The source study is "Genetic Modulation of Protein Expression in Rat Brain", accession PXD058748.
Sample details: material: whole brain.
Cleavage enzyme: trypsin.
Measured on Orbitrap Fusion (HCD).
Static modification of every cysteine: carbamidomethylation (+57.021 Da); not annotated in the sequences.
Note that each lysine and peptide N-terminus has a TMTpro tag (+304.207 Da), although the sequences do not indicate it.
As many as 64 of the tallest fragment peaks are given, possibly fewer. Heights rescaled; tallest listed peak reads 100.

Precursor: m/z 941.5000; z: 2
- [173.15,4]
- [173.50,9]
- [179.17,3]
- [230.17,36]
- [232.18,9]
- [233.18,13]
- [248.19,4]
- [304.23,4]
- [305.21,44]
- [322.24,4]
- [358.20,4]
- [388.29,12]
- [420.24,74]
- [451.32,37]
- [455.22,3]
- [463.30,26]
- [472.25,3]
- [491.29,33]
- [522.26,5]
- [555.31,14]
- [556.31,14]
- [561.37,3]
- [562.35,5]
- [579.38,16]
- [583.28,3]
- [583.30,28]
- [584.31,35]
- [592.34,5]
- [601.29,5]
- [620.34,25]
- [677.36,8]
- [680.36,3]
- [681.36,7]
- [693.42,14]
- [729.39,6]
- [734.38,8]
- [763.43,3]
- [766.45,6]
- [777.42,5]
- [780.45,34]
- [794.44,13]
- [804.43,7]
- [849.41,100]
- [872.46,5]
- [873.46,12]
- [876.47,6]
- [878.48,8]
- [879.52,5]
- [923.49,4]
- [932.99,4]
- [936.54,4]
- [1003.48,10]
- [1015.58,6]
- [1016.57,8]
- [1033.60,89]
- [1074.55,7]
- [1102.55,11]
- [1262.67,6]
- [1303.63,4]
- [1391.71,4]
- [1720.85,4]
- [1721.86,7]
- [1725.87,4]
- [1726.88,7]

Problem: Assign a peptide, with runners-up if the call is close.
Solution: WEGGDPGVSNQK (confidence 99%)

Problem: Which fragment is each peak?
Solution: {"451.32": "y1", "579.38": "y2", "693.42": "y3", "780.45": "y4", "879.52": "y5", "936.54": "y6", "1033.60": "y7", "1262.67": "y10", "1391.71": "y11", "491.29": "b1", "620.34": "b2", "677.36": "b3", "734.38": "b4", "849.41": "b5", "1003.48": "b7", "1102.55": "b8", "1303.63": "b10", "561.37": "y2-H2O", "562.35": "y2-NH3", "763.43": "y4-NH3", "1015.58": "y7-H2O", "1016.57": "y7-NH3", "463.30": "a1", "592.34": "a2", "1074.55": "a8", "932.99": "precursor-NH3++", "455.22": "int(PGVSN)", "583.28": "int(PGVSNQ)", "305.21": "tag ion"}

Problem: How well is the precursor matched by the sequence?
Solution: Calculated m/z: 941.5012; error: -1.2 ppm.